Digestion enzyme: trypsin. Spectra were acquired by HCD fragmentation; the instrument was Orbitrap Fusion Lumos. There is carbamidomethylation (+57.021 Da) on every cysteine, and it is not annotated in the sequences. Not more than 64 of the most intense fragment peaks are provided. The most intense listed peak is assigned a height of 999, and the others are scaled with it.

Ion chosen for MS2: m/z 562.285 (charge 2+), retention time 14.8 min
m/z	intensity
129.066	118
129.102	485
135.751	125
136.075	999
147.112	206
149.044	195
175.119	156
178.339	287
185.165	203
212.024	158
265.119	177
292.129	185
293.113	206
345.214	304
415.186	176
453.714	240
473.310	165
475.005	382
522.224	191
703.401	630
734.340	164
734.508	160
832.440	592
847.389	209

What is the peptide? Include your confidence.
GAYETEKPTK
Estimated confidence: 0.99

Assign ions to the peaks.
y1 at 147.112 | y3 at 345.214 | y4 at 473.310 | y6 at 703.401 | y7 at 832.440 | b2 at 129.066 | b3 at 292.129 | b5 at 522.224 | y1-H2O at 129.102 | int. YE-CO at 265.119 | int. YE at 293.113 | Imm-Y at 136.075

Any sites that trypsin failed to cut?
Zero.

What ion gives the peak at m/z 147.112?
That peak, m/z 147.112, is y1: the last residue (K), charge 1+.

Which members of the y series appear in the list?
y1, y3, y4, y6 and y7.

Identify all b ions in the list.
b2, b3 and b5.